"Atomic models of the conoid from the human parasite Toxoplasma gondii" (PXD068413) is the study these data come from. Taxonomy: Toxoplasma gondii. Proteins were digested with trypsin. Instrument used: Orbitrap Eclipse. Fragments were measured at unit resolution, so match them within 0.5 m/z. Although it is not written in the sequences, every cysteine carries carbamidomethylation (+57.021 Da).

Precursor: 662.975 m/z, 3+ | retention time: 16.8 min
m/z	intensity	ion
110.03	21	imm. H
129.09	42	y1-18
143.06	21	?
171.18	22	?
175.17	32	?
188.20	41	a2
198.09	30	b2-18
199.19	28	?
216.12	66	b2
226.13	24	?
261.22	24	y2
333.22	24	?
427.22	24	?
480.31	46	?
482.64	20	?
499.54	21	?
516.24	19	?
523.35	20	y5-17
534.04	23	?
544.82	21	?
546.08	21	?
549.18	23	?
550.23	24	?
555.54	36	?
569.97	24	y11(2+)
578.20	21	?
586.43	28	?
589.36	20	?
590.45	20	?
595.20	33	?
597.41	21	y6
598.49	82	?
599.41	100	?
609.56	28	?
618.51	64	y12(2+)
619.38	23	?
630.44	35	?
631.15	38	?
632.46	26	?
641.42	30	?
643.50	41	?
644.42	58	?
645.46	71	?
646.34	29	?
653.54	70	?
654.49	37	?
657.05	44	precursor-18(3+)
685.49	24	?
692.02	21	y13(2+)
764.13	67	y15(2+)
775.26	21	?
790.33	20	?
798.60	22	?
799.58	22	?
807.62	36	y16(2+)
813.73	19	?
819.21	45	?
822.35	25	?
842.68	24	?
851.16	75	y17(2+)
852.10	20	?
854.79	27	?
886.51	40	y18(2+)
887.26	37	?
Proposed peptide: NTASSGSFPHVM[+15.9949]ASGAHANK (probable)
PTMs: oxidation on M12; Formula: C82H127N27O29S; Calculated mass: 1985.9014 Da; Explained intensity: 30%; Bond coverage: 9 of 19; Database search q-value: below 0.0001; Protein match: LsmAD domain-containing protein (TGME49_231440, S8F652); Measured neutral mass: 1985.903 Da; Residues whose order the peaks leave open: N1-T2, G6-S7, H10-S14, G15-A18, N19-K20